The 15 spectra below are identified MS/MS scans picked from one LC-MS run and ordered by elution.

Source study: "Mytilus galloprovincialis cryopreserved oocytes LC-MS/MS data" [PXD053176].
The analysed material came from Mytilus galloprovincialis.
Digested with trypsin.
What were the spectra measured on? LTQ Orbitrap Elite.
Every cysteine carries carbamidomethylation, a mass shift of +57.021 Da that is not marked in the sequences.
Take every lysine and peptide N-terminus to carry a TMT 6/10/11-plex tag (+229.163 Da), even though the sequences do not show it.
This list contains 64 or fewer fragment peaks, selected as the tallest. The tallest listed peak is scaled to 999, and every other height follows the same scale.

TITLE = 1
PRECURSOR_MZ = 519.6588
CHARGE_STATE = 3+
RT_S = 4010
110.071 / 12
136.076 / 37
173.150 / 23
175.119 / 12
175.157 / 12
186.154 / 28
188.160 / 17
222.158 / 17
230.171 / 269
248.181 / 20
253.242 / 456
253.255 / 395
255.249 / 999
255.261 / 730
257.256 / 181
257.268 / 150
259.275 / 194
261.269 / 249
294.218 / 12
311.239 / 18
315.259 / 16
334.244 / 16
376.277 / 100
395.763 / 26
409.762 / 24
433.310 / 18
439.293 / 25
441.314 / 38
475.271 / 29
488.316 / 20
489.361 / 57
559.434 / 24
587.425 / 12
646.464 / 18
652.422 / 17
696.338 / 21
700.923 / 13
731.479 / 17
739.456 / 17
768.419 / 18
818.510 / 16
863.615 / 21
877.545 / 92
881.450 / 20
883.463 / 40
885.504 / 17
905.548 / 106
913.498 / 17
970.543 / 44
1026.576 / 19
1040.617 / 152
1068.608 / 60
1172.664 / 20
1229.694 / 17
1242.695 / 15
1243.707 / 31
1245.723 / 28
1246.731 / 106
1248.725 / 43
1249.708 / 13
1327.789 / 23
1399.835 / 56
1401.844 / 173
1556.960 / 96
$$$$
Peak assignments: 376.277 y1 +K, 489.361 y2 +I, 652.422 y3 +Y, 739.456 y4 +S, 970.543 y7 +SGS, 587.425 b1 +K, 294.218 b1²⁺, 731.479 b3 +SG, 818.510 b4 +S, 409.762 b4²⁺, 905.548 b5 +S, 1068.608 b6 +Y, 559.434 a1, 646.464 a2, 1040.617 a6, 1556.960 precursor, 136.076 imm Y, 230.171 tag ion
Best candidate: KSGSSYIK (confidence 0.90)
PTMs: only the fixed ones
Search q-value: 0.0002

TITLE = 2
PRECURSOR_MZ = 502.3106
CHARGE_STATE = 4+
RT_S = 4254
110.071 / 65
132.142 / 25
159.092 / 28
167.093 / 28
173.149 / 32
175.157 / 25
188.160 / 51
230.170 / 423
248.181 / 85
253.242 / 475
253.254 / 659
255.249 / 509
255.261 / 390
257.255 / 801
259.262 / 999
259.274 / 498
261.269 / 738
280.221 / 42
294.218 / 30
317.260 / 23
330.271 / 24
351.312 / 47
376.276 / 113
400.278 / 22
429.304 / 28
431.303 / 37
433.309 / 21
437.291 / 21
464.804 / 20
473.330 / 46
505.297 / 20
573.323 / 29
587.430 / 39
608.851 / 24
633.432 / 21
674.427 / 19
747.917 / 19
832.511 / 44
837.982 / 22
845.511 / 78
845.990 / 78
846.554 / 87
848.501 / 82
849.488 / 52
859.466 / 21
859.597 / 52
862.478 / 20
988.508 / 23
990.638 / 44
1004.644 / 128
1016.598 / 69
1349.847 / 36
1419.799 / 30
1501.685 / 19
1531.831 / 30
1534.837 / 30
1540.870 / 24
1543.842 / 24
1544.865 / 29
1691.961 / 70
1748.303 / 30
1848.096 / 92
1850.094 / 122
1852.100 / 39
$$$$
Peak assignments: 376.276 y1 +K, 431.303 y4²⁺ +AGK, 990.638 y5 +E, 1419.799 y8 +WQD, 587.430 b1 +K, 294.218 b1²⁺, 1016.598 b4 +WQD, 573.323 b5²⁺ +E, 159.092 imm W, 230.170 tag ion
Best candidate: KWQDEAGKK (confidence 0.90)
PTMs: only the fixed ones
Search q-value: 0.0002

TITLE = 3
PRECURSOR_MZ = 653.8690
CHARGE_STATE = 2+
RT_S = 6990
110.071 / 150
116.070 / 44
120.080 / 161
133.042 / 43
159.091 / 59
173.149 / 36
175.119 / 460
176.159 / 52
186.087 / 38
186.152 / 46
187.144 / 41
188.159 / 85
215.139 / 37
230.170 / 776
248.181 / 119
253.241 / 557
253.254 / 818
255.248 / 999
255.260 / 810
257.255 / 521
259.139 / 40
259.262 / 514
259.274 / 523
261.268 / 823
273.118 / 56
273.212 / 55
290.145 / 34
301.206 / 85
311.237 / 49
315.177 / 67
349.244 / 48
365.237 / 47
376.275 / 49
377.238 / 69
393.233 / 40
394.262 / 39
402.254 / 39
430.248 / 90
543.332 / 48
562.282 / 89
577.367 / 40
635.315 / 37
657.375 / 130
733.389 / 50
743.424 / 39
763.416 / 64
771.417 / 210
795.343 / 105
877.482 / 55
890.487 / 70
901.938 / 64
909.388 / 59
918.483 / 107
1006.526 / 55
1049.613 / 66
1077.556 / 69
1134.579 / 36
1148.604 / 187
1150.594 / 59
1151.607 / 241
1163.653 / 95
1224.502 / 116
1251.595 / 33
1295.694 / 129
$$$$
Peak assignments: 175.119 y1 +R, 877.482 y7, 1006.526 y8 +E, 301.206 b1 +A, 430.248 b2 +E, 543.332 b3 +L, 657.375 b4 +N, 771.417 b5 +N, 918.483 b6 +F, 259.139 y2-NH3, 273.212 a1, 402.254 a2, 743.424 a5, 890.487 a6, 120.080 imm F, 230.170 tag ion
Best candidate: AELNNFLTR (confidence 0.90)
PTMs: only the fixed ones
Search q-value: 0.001
Probable co-eluting peptide: FKWENCMTIDR, charge 3, m/z 653.34; its peaks: 290.145 y2, 635.315 y5, 795.343 y6, 909.388 y7, 1049.613 b4, 1163.653 b5, 1224.502 y9

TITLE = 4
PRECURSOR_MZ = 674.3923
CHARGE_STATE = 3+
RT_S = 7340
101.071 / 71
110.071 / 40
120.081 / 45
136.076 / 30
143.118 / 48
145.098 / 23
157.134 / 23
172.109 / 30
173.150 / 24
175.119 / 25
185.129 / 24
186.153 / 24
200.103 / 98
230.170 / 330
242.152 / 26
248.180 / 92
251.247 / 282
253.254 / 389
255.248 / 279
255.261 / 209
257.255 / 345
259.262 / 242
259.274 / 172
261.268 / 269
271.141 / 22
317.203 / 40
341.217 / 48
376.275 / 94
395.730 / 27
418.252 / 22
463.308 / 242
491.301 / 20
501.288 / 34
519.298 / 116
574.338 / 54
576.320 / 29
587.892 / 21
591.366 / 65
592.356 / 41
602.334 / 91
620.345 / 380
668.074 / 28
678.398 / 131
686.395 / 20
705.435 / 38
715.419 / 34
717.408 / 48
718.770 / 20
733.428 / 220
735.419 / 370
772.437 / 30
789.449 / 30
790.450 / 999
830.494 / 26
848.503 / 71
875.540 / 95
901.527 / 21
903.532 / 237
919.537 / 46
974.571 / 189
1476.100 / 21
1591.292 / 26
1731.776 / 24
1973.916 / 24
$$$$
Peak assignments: 376.275 y1 +K, 463.308 y2 +S, 591.366 y3 +Q, 678.398 y4 +S, 735.419 y5 +G, 848.503 y6 +L, 919.537 y7 +A, 317.203 b1 +S, 418.252 b2 +T, 519.298 b3 +T, 620.345 b4 +T, 733.428 b5 +I, 790.450 b6 +G, 903.532 b7 +L, 974.571 b8 +A, 574.338 y3-NH3, 717.408 y5-H2O, 830.494 y6-H2O, 901.527 y7-H2O, 501.288 b3-H2O, 602.334 b4-H2O, 715.419 b5-H2O, 772.437 b6-H2O, 491.301 a3, 705.435 a5, 875.540 a7, 157.134 internal LA-CO, 172.109 internal AQ-CO, 185.129 internal LA, 200.103 internal AQ, 242.152 internal GLA, 271.141 internal AQA, 101.071 imm Q, 230.170 tag ion
Best candidate: STTTIGLAQALGSQSK (confidence 0.99)
PTMs: only the fixed ones
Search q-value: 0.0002

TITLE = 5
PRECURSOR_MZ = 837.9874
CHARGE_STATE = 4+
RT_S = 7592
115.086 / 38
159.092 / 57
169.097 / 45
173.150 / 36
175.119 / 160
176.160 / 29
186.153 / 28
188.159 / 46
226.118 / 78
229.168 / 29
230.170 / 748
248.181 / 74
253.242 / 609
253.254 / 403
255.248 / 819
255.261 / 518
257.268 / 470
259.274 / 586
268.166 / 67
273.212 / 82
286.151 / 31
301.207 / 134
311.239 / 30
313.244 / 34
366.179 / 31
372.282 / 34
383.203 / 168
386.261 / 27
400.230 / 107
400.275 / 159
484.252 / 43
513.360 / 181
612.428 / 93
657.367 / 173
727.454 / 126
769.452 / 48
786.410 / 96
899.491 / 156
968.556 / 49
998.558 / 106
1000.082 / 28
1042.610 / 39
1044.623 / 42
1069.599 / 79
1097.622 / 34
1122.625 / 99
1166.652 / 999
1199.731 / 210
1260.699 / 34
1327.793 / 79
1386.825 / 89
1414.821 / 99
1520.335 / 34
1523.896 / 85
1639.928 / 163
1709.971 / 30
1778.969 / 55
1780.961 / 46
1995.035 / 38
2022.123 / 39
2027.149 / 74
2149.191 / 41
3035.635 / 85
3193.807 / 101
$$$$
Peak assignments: 175.119 y1 +R, 400.230 y3 +PQ, 657.367 y6 +GVT, 786.410 y7 +E, 899.491 y8 +I, 998.558 y9 +V, 1069.599 y10 +A, 1166.652 y11 +P, 1523.896 y12 +K, 1709.971 y13 +W, 2022.123 y16 +SPQ, 301.207 b1 +A, 400.275 b2 +V, 513.360 b3 +L, 612.428 b4 +V, 727.454 b5 +D, 1199.731 b7 +KD, 1327.793 b8 +Q, 1414.821 b9 +S, 1639.928 b11 +PQ, 286.151 y2-NH3, 383.203 y3-NH3, 484.252 y4-NH3, 273.212 a1, 372.282 a2, 1386.825 a9, 268.166 internal PAV, 769.452 internal PQWK, 159.092 imm W, 230.170 tag ion
Best candidate: AVLVDKDQSPQWKPAVIEGVTPQR (confidence 0.99)
PTMs: only the fixed ones
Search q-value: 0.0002

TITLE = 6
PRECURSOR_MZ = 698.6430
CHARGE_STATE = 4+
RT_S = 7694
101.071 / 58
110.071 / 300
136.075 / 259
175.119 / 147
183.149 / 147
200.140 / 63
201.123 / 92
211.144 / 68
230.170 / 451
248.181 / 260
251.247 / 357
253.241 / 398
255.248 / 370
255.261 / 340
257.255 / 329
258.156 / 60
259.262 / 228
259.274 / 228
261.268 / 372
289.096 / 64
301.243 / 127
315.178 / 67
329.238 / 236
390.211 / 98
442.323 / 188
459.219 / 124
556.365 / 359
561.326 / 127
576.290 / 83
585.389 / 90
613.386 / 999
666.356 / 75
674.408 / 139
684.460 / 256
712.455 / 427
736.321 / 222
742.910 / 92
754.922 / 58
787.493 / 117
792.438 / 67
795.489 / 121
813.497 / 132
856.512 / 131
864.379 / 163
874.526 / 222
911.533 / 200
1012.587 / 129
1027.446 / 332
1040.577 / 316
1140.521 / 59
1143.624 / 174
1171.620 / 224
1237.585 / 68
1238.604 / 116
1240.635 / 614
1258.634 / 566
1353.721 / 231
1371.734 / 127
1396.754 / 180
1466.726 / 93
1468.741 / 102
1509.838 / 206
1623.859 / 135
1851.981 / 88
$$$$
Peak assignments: 175.119 y1 +R, 390.211 y4 +GGT, 666.356 y6 +YI, 754.922 y12²⁺, 1623.859 y13 +D, 329.238 b1 +V, 442.323 b2 +L, 556.365 b3 +N, 613.386 b4 +G, 712.455 b5 +V, 813.497 b6 +T, 258.156 y2-H2O, 315.178 y3-H2O, 795.489 b6-H2O, 301.243 a1, 585.389 a4, 684.460 a5, 101.071 imm Q, 136.075 imm Y, 230.170 tag ion
Best candidate: VLNGVTQNLDISNGNKYIGGTR (confidence 0.99)
PTMs: only the fixed ones
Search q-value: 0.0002
Probable co-eluting peptide: MLSLLSHYEGNTGSK, charge 3, m/z 699.05; its peaks: 561.326 b3, 674.408 b4, 787.493 b5, 792.438 y6, 874.526 b6

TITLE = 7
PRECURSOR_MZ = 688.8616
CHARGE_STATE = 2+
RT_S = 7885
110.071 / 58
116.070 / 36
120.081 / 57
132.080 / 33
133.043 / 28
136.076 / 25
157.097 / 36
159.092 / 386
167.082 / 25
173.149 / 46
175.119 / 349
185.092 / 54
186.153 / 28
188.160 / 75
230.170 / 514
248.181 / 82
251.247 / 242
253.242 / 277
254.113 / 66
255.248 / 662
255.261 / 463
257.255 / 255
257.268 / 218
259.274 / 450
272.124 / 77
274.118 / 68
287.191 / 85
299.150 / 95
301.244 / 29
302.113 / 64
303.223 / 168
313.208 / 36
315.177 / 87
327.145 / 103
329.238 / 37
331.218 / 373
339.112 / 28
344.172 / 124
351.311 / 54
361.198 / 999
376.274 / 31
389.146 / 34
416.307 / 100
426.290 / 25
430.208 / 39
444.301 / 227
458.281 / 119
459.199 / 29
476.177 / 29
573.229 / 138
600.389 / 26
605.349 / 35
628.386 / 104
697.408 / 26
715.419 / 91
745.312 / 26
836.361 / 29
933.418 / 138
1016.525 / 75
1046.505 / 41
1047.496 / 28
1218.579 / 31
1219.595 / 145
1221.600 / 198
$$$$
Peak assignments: 175.119 y1 +R, 361.198 y2 +W, 836.361 y6, 933.418 y7 +P, 1046.505 y8 +L, 331.218 b1 +T, 444.301 b2 +L, 628.386 b4 +PS, 715.419 b5 +S, 1016.525 b7 +WD, 344.172 y2-NH3, 459.199 y3-NH3, 426.290 b2-H2O, 697.408 b5-H2O, 303.223 a1, 416.307 a2, 600.389 a4, 254.113 internal PSS-H2O, 272.124 internal PSS, 389.146 internal SWD, 476.177 internal SSWD, 573.229 internal PSSWD, 159.092 imm W, 230.170 tag ion
Best candidate: TLPSSWDWR (confidence 0.99)
PTMs: only the fixed ones
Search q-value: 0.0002

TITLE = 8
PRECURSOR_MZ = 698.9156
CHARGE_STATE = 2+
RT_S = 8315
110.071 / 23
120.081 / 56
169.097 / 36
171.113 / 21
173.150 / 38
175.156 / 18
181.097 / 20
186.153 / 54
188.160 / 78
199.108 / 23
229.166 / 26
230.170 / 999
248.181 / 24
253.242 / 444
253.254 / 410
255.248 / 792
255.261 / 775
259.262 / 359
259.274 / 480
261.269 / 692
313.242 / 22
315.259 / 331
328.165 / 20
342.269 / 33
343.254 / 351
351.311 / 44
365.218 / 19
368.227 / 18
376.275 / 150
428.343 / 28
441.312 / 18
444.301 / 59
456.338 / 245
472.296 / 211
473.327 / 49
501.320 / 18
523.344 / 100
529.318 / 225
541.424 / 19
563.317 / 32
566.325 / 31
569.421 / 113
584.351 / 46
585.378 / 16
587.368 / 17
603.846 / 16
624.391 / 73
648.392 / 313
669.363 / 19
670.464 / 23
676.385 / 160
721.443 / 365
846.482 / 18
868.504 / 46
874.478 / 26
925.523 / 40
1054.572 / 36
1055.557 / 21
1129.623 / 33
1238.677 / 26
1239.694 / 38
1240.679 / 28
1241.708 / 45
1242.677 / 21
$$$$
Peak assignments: 376.275 y1 +K, 523.344 y2 +F, 624.391 y3 +T, 721.443 y4 +P, 868.504 y5 +F, 1054.572 y7 +EG, 343.254 b1 +I, 472.296 b2 +E, 529.318 b3 +G, 676.385 b4 +F, 874.478 b6 +PT, 315.259 a1, 444.301 a2, 501.320 a3, 648.392 a4, 120.081 imm F, 230.170 tag ion
Best candidate: IEGFPTFK (confidence 0.99)
PTMs: only the fixed ones
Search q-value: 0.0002

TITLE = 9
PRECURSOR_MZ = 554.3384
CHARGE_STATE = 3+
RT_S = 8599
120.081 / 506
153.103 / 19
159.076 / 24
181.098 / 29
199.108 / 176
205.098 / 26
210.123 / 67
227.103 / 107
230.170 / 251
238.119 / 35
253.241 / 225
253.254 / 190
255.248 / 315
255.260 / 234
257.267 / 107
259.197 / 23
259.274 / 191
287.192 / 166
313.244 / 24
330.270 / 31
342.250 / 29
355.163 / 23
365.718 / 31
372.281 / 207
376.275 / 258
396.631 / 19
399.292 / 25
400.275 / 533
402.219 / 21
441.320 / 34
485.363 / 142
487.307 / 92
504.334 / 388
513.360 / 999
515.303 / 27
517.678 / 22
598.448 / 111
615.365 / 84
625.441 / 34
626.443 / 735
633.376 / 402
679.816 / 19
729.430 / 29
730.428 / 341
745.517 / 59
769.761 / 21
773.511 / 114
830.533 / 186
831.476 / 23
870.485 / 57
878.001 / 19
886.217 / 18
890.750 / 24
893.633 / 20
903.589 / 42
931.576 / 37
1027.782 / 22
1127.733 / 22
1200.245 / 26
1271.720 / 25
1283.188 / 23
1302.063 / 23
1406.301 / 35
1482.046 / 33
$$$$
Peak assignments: 376.275 y1 +K, 504.334 y2 +Q, 633.376 y3 +E, 730.428 y4 +P, 365.718 y4²⁺, 831.476 y5 +T, 287.192 b1 +G, 400.275 b2 +I, 513.360 b3 +L, 626.443 b4 +L, 773.511 b5 +F, 830.533 b6 +G, 931.576 b7 +T, 487.307 y2-NH3, 615.365 y3-H2O, 870.485 y6-H2O, 259.197 a1, 372.281 a2, 485.363 a3, 598.448 a4, 745.517 a5, 903.589 a7, 159.076 internal GT, 181.098 internal TP-H2O, 199.108 internal TP, 205.098 internal FG, 227.103 internal PE, 355.163 internal PEQ, 120.081 imm F, 230.170 tag ion
Best candidate: GILLFGTPEQK (confidence 0.99)
PTMs: only the fixed ones
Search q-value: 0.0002

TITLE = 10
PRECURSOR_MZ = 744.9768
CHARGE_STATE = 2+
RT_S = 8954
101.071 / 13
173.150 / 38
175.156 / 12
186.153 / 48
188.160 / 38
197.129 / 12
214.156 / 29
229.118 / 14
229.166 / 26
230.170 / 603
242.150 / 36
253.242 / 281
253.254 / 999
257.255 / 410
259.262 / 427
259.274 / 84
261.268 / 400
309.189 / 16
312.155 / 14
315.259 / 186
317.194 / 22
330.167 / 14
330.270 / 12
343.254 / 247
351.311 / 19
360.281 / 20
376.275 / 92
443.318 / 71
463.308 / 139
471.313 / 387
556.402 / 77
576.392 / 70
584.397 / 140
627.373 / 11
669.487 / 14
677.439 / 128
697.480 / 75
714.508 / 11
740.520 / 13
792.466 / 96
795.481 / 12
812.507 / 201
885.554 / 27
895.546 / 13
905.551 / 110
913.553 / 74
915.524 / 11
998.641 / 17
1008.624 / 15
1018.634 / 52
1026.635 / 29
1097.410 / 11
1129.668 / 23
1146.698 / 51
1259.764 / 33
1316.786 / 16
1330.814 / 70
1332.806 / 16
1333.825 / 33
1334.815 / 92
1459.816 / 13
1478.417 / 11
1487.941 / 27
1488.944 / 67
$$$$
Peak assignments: 376.275 y1 +K, 463.308 y2 +S, 576.392 y3 +L, 677.439 y4 +T, 792.466 y5 +D, 905.551 y6 +L, 1018.634 y7 +I, 1146.698 y8 +Q, 343.254 b1 +L, 471.313 b2 +Q, 584.397 b3 +I, 697.480 b4 +L, 812.507 b5 +D, 913.553 b6 +T, 1026.635 b7 +L, 1129.668 y8-NH3, 795.481 b5-NH3, 895.546 b6-H2O, 1008.624 b7-H2O, 315.259 a1, 443.318 a2, 556.402 a3, 669.487 a4, 885.554 a6, 998.641 a7, 1488.944 precursor, 312.155 internal LDT-H2O, 330.167 internal LDT, 101.071 imm Q, 230.170 tag ion
Best candidate: LQILDTLSK (confidence 0.99)
PTMs: only the fixed ones
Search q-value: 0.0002

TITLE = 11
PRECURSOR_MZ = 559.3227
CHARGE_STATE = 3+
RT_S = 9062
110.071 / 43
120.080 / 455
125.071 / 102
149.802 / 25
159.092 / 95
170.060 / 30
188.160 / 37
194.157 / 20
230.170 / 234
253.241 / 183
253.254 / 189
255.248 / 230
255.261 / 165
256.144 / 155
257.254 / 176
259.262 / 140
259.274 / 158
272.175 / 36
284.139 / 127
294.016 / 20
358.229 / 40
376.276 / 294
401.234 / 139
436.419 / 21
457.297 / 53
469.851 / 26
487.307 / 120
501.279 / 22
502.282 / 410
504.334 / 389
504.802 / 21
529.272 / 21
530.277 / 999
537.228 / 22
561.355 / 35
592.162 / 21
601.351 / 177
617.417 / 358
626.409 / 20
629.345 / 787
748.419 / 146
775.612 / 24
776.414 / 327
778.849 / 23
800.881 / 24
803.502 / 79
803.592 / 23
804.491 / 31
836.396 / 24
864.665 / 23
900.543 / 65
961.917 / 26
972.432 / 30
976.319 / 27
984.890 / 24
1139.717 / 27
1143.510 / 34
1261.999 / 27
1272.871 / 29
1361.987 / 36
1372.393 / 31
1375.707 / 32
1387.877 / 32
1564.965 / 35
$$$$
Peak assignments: 376.276 y1 +K, 504.334 y2 +Q, 617.417 y3 +L, 803.502 y4 +W, 900.543 y5 +P, 401.234 b2 +GN, 530.277 b3 +E, 629.345 b4 +V, 776.414 b5 +F, 487.307 y2-NH3, 502.282 a3, 601.351 a4, 748.419 a5, 256.144 internal PW-CO, 284.139 internal PW, 120.080 imm F, 159.092 imm W, 230.170 tag ion
Best candidate: GNEVFPWLQK (confidence 0.99)
PTMs: only the fixed ones
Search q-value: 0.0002

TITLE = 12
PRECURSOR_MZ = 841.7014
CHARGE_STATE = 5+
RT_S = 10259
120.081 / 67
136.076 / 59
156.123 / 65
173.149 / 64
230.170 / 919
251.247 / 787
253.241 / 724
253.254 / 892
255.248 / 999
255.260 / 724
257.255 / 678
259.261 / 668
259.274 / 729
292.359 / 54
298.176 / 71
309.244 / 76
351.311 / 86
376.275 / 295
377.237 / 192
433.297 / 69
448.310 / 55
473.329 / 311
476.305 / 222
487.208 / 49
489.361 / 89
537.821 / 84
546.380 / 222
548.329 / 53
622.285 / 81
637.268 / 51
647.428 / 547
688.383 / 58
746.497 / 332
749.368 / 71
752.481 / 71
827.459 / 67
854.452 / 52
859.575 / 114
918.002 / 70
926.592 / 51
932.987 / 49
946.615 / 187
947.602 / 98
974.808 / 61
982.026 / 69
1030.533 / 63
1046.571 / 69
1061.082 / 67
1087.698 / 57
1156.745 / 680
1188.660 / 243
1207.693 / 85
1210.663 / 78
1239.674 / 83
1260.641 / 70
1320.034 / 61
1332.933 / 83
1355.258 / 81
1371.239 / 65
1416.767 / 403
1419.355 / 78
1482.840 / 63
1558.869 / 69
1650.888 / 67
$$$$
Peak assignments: 376.275 y1 +K, 489.361 y2 +L, 546.380 y3 +G, 647.428 y4 +T, 746.497 y5 +V, 859.575 y6 +I, 946.615 y7 +S, 1156.745 y9 +PI, 1188.660 b7, 1416.767 b9 +ID, 1061.082 b13²⁺, 298.176 internal PIS, 120.081 imm F, 230.170 tag ion
Best candidate: GSNKIDDIDAKFEIQDTLKPISIVTGLK (confidence 0.90)
PTMs: only the fixed ones
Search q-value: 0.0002

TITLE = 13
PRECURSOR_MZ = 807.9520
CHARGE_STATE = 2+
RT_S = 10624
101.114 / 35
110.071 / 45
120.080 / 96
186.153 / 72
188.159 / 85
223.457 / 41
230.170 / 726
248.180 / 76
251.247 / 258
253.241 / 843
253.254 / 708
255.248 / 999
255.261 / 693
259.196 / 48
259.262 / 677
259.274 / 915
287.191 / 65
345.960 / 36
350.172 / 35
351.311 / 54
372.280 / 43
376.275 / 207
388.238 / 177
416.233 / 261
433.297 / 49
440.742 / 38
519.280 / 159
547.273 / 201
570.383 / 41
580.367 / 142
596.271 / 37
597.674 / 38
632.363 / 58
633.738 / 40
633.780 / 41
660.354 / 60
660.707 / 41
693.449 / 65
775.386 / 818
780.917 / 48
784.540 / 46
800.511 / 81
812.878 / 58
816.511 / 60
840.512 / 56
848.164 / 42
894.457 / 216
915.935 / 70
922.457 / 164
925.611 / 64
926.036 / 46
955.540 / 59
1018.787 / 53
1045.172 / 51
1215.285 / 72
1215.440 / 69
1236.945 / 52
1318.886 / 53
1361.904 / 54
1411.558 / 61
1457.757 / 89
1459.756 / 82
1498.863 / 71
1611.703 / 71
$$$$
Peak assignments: 376.275 y1 +K, 580.367 y3 +GF, 693.449 y4 +L, 840.512 y5 +F, 955.540 y6 +D, 287.191 b1 +G, 416.233 b2 +E, 547.273 b3 +M, 660.354 b4 +L, 775.386 b5 +D, 922.457 b6 +F, 259.196 a1, 388.238 a2, 519.280 a3, 632.363 a4, 894.457 a6, 120.080 imm F, 230.170 tag ion
Best candidate: GEMLDFLGFK (confidence 0.98)
PTMs: only the fixed ones
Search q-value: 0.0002

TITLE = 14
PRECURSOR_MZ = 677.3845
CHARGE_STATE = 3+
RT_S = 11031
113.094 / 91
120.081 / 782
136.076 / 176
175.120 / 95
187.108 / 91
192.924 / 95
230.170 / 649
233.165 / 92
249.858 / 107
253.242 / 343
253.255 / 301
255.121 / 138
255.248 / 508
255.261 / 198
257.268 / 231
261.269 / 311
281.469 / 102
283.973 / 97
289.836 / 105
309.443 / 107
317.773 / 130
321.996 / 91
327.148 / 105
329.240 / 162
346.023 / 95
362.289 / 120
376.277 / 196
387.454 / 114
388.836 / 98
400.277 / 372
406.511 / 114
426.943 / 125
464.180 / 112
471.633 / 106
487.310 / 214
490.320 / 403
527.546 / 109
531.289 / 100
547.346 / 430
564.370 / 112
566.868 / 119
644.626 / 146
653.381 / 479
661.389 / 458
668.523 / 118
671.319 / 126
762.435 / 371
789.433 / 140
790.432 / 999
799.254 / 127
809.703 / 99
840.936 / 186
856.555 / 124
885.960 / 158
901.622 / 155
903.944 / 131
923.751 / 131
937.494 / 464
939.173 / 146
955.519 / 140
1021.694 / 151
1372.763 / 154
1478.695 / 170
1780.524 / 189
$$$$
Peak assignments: 376.277 y1 +K, 490.320 y2 +N, 653.381 y3 +Y, 329.240 b1 +V, 400.277 b2 +A, 547.346 b3 +F, 661.389 b4 +N, 790.432 b5 +E, 937.494 b6 +F, 762.435 a5, 120.081 imm F, 136.076 imm Y, 230.170 tag ion
Best candidate: VAFNEFILDVYNK (confidence 0.99)
PTMs: only the fixed ones
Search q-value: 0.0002

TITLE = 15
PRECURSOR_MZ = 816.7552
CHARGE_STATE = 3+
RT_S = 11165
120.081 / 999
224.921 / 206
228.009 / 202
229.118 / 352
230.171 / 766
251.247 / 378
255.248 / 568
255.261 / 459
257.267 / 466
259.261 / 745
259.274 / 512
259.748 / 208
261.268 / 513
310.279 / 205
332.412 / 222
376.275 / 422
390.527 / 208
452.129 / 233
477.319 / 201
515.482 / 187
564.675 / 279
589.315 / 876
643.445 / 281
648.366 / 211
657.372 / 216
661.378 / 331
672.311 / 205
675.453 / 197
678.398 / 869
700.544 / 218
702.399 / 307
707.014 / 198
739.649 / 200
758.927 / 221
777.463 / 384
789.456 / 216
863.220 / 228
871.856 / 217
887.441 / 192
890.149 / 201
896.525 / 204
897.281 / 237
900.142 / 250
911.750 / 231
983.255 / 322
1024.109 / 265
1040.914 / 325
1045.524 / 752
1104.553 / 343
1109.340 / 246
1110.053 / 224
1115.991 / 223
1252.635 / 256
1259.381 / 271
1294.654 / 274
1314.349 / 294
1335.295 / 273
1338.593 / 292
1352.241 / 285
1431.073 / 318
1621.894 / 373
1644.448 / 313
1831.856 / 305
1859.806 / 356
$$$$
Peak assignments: 376.275 y1 +K, 477.319 y2 +T, 678.398 y4 +SN, 777.463 y5 +V, 589.315 b4, 702.399 b5 +L, 1045.524 b8 +DLD, 661.378 y4-NH3, 120.081 imm F, 230.171 tag ion
Best candidate: GSSQLDLDSFMNFVSNTK (confidence 0.90)
PTMs: only the fixed ones
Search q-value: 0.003